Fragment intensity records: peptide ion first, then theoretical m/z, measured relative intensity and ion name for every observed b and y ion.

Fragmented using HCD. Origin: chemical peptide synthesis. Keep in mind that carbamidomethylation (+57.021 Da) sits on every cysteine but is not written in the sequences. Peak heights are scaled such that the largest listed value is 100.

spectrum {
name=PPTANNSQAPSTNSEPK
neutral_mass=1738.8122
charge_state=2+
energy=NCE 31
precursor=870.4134
peak_mz|norm. int. (%)|Ion
147.113|8|y1
244.166|100|y2
296.160|8|b3
367.198|6|b4
460.240|10|y4
481.241|6|b5
595.283|4|b6
675.331|4|y6
682.315|6|b7
810.374|10|b8
821.887|12|y16++
859.416|31|y8
881.411|35|b9
930.453|12|y9
1145.543|8|y11
1259.586|4|y12
1444.666|6|y14
1496.661|19|b15
1545.714|4|y15
}

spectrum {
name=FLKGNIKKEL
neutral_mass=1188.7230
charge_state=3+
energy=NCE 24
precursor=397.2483
peak_mz|norm. int. (%)|Ion
132.102|5|y1
261.160|7|b2
315.713|2|y5++
389.239|5|y3
401.253|12|b7++
465.300|100|b8++
517.334|7|y4
521.835|54|y9++
529.821|11|b9++
560.319|6|b5
630.419|1|y5
673.403|2|b6
801.498|9|b7
}

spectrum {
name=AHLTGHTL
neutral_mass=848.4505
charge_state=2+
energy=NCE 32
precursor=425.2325
peak_mz|norm. int. (%)|Ion
132.102|8|y1
209.103|100|b2
233.150|16|y2
309.161|16|b6++
322.187|18|b3
359.685|6|b7++
370.208|7|y3
389.714|10|y7++
427.230|5|y4
480.257|10|b5
528.278|16|y5
617.315|7|b6
641.362|14|y6
}

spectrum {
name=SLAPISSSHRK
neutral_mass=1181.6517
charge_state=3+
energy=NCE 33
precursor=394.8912
peak_mz|norm. int. (%)|Ion
147.113|2|y1
201.123|54|b2
272.160|4|b3
303.214|4|y2
307.672|3|y5++
351.188|16|y6++
369.213|3|b4
407.730|14|y7++
440.273|6|y3
456.257|47|y8++
491.775|17|y9++
527.305|9|y4
614.337|20|y5
701.369|100|y6
814.453|32|y7
911.506|3|y8
}

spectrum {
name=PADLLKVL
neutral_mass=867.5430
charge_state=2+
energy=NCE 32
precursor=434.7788
peak_mz|norm. int. (%)|Ion
132.102|69|y1
169.097|61|b2
231.170|39|y2
284.124|100|b3
359.265|54|y3
369.231|53|b7++
397.208|84|b4
472.349|26|y4
510.292|42|b5
700.460|79|y6
737.456|39|b7
771.497|62|y7
}

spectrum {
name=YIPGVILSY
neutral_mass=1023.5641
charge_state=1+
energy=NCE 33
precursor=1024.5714
peak_mz|norm. int. (%)|Ion
182.081|3|y1
269.113|20|y2
277.155|16|b2
382.197|6|y3
431.229|6|b4
495.281|7|y4
530.297|55|b5
643.381|40|b6
748.424|100|y7
756.465|5|b7
843.497|2|b8
861.508|1|y8
}

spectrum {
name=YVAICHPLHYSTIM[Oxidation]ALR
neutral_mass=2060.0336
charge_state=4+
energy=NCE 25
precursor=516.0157
peak_mz|norm. int. (%)|Ion
175.119|5|y1
253.641|3|y4++
263.139|34|b2
288.203|3|y2
334.176|5|b3
359.240|9|y3
485.755|3|y8++
506.276|24|y4
538.934|9|y13+++
554.284|4|y9++
576.629|5|y14+++
600.308|100|y15+++
619.360|4|y5
633.331|15|y16+++
659.353|15|y11++
720.407|5|y6
721.848|5|b12++
727.882|10|y12++
807.439|8|y7
807.898|19|y13++
864.440|3|y14++
970.503|3|y8
}

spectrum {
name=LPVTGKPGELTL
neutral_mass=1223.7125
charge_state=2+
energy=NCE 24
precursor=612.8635
peak_mz|norm. int. (%)|Ion
132.102|29|y1
211.144|36|b2
233.150|16|y2
310.213|17|b3
346.234|3|y3
375.729|3|b8++
411.260|9|b4
440.250|3|b9++
496.792|6|b10++
507.795|6|y10++
547.316|39|b11++
556.322|100|y11++
596.377|5|b6
629.350|16|y6
750.451|5|b8
814.467|15|y8
879.493|4|b9
915.515|35|y9
992.578|9|b10
1014.583|28|y10
1111.636|7|y11
}

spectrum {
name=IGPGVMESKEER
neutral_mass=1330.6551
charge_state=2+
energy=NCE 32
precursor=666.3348
peak_mz|norm. int. (%)|Ion
171.113|3|b2
175.119|11|y1
304.162|14|y2
325.187|2|b4
424.255|4|b5
433.204|5|y3
454.711|3|y7++
504.245|4|y8++
532.756|8|y9++
555.296|2|b6
561.299|3|y4
581.282|100|y10++
609.793|69|y11++
648.331|18|y5
777.374|24|y6
908.414|63|y7
1007.483|13|y8
1028.508|2|b10
1064.504|22|y9
1161.557|7|y10
1218.578|6|y11
}